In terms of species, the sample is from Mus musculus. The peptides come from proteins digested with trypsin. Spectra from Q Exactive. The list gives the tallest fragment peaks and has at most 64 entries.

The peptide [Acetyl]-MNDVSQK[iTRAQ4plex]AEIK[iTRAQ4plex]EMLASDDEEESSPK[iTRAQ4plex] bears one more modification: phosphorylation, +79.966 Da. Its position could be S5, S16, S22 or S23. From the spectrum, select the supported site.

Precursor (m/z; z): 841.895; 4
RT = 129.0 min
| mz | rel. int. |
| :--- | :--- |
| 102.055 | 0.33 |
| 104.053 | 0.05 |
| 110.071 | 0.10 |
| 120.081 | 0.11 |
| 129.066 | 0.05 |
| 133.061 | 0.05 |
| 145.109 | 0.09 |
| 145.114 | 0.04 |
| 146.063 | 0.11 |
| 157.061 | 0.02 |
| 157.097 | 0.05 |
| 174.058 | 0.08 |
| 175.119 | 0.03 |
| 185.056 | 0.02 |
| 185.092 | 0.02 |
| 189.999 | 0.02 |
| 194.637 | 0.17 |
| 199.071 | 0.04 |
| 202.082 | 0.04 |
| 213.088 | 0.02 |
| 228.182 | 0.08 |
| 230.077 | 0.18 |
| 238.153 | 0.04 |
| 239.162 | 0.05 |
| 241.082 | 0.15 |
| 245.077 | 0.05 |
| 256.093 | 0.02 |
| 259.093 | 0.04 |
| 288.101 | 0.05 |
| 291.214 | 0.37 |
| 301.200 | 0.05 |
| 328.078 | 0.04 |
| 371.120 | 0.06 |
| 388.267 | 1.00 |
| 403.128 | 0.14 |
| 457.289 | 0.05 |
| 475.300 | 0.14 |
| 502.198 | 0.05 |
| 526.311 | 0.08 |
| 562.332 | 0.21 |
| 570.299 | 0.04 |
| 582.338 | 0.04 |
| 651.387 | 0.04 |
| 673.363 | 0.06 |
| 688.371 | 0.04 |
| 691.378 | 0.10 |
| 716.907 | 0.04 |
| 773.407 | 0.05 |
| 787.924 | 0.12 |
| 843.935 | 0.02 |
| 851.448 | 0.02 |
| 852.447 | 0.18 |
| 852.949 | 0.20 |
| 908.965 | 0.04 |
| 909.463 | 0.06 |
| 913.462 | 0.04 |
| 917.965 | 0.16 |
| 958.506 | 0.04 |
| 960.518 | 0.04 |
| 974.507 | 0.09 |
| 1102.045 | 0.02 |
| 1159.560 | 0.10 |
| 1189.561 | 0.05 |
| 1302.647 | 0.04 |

The modification must be on S16, not on S22, to fit y4 at 562.332 and y5 at 691.378. It is S16, and not S23, that fits y3 at 475.300, y4 at 562.332 and y5 at 691.378. The observation of b11++ at 787.924, b12++ at 852.447 and b13++ at 917.965 is consistent with S16 and inconsistent with S5. The modification sits at S16, so the peptide is [Acetyl]-MNDVSQK[iTRAQ4plex]AEIK[iTRAQ4plex]EMLAS[Phospho]DDEEESSPK[iTRAQ4plex].

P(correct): 99%
Explained peaks: imm. E 102.055, imm. M 104.053, whole tag 145.109, a1 146.063, int. SP-CO 157.097, b1 174.058, int. SP 185.092, y2++ 194.637, int. ND-CO 202.082, int. ND 230.077, y3++ 238.153, int. EE-H2O 241.082, int. DE 245.077, int. EE 259.093, b2 288.101, y1 291.214, y2 388.267, b3 403.128, y3-H2O 457.289, y3 475.300, b4 502.198, y4 562.332, y5-H2O 673.363, y5 691.378, b11++ 787.924, b12-NH3++ 843.935, b12++ 852.447, b12++ isotope 852.949, b13-H2O++ 908.965, b13-H2O++ isotope 909.463, b13++ 917.965, b14++ 974.507, b17-H3PO4++ 1102.045, b18-H3PO4++ 1159.560, b9 1189.561, b10 1302.647